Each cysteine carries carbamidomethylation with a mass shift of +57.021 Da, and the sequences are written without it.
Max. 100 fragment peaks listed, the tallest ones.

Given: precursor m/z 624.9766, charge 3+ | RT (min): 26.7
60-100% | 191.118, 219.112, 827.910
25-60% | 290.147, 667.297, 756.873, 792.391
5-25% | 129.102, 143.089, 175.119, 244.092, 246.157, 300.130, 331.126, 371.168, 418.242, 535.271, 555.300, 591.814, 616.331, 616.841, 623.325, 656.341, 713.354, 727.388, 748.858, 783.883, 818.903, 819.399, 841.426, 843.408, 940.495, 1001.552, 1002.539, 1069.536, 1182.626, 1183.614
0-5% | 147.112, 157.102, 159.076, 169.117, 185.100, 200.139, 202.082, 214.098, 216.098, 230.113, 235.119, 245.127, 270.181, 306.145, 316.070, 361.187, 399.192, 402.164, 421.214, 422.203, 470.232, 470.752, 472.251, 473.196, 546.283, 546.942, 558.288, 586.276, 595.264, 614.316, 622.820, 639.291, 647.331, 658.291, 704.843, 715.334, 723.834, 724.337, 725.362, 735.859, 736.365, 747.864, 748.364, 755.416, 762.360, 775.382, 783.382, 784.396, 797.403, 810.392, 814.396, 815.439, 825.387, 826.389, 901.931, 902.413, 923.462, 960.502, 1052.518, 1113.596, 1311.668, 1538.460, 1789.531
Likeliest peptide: AFAASNELEVNATHKDR, secure, 99%
Calculated mass: 1871.9126 Da
Explained intensity: 73%
Precursor neutral mass: 1871.908 Da
What each peak is: internal AS 159.076; y1 175.119; a2 191.118; internal SN 202.082; internal NE-CO 216.098; b2 219.112; internal AAS 230.113; internal NE 244.092; b3 290.147; internal SNE 331.126; b4 361.187; internal ASNE 402.164; y3 418.242; y7(2+) 421.214; y8(2+) 470.752; y9(2+) 535.271; y4 555.300; y10(2+) 591.814; y11-H2O(2+) 647.331; y5 656.341; y12-NH3(2+) 704.843; y12(2+) 713.354; y6 727.388; y13-H2O(2+) 747.864; y13-NH3(2+) 748.364; y13(2+) 756.873; b15-H2O(2+) 783.382; b15-NH3(2+) 783.883; b15(2+) 792.391; y15-H2O(2+) 818.903; y15-NH3(2+) 819.399; y15(2+) 827.910; y7 841.426; y8-NH3 923.462; y8 940.495; y9-NH3 1052.518; y9 1069.536; y10 1182.626; y11 1311.668

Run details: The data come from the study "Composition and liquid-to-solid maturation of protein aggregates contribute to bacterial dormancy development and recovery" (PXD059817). Species: Escherichia coli. The study examines how protein aggregation, especially of energy-related proteins, drives ATP depletion and dormancy in Escherichia coli, and how aggregates mature from liquid-like condensates to solid aggregates during the transition from persister to viable-but-nonculturable state. Insoluble protein aggregates were isolated from cultures and analysed by proteomics; only one run is deposited. Sample conditions: material: cells; extract: insoluble protein aggregates (detergent-washed pellet). The proteins had been digested by trypsin. Recorded on Q Exactive HF.